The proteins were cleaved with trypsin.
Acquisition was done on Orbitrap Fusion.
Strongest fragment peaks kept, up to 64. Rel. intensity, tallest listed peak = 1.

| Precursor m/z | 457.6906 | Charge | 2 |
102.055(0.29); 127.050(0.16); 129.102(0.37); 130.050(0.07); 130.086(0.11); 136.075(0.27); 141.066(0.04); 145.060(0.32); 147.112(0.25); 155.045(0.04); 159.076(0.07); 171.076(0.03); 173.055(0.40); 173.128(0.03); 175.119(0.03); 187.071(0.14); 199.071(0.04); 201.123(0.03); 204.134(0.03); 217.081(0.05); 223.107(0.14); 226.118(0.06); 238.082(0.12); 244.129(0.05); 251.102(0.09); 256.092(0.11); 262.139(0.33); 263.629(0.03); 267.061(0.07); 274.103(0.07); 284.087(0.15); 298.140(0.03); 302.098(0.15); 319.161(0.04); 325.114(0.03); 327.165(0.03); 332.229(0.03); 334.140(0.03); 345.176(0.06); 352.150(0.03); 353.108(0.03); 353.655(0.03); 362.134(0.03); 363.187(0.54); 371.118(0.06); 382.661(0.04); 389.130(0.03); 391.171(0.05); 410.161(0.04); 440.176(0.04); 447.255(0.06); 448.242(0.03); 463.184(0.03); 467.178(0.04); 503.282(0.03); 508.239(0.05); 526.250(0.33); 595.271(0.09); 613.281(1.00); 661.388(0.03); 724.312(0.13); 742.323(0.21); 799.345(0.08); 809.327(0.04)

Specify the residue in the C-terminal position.
Lysine (K)

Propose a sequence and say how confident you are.
DGESYTDK
How sure: 99%
Not ruled out: none in contention

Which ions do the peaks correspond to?
mz,ion
102.055,imm. E
129.102,y1-H2O
130.086,y1-NH3
136.075,imm. Y
145.060,a2
147.112,y1
155.045,b2-H2O
159.076,int(GE-CO)
173.055,b2
187.071,int(GE)
199.071,int(ES-H2O)
217.081,int(ES)
223.107,int(SY-CO)
244.129,y2-H2O
251.102,int(SY)
262.139,y2
263.629,y4(2+)
274.103,a3
284.087,b3-H2O
298.140,y5-H2O(2+)
302.098,b3
334.140,int(SYT-H2O)
345.176,y3-H2O
352.150,int(SYT)
363.187,y3
371.118,b4-H2O
389.130,b4
391.171,y7-H2O(2+)
467.178,int(SYTD)
508.239,y4-H2O
526.250,y4
595.271,y5-H2O
613.281,y5
724.312,y6-H2O
742.323,y6
799.345,y7

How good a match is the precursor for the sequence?
The mass error is +0.2 ppm, as the calculated m/z is 457.6905.